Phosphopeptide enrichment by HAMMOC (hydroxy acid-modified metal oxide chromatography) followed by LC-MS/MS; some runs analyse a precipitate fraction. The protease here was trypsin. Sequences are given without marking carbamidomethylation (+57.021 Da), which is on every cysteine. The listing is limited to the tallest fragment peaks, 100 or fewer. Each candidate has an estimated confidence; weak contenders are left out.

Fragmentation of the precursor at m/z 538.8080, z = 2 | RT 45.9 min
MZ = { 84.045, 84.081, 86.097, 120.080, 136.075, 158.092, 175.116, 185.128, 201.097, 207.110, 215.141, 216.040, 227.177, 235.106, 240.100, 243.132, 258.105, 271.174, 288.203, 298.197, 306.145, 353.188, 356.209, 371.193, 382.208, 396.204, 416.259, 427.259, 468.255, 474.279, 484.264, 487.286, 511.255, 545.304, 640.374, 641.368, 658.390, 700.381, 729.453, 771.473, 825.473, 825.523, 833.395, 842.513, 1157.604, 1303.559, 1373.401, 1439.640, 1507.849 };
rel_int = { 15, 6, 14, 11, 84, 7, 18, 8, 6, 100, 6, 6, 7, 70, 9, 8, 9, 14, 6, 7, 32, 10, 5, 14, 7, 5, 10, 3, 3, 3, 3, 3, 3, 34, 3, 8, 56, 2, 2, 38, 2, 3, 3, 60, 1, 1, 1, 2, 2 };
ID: AYALLEQLR - 99%
Mass error: -1.1 ppm | Explained intensity: 88% | Backbone bonds with an ion: 7 of 8 | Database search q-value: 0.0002 | Precursor neutral mass: 1075.601 Da | Order not fixed by the main ion series: A1-Y2
Peak identities: 207.11 a2+, 136.08 Y immonium, 235.11 b2+, 842.51 y7+, 658.39 y5+, 771.47 y6+, 545.30 y4+, 306.15 b3+, 175.12 y1+, 84.05 E-H2O immonium, 271.17 y2-NH3+, 371.19 LEQ internal, 86.10 L/I immonium, 416.26 y3+, 353.19 LEQ-H2O internal, 240.10 EQ-H2O internal, 258.11 EQ internal, 185.13 AL internal, 243.13 LE internal, 641.37 y5-NH3+, 158.09 y1-NH3+, 227.18 LL internal, 215.14 LE-CO internal, 288.20 y2+, 427.26 ALLE internal, 640.37 y5-H2O+, 825.47 y7-NH3+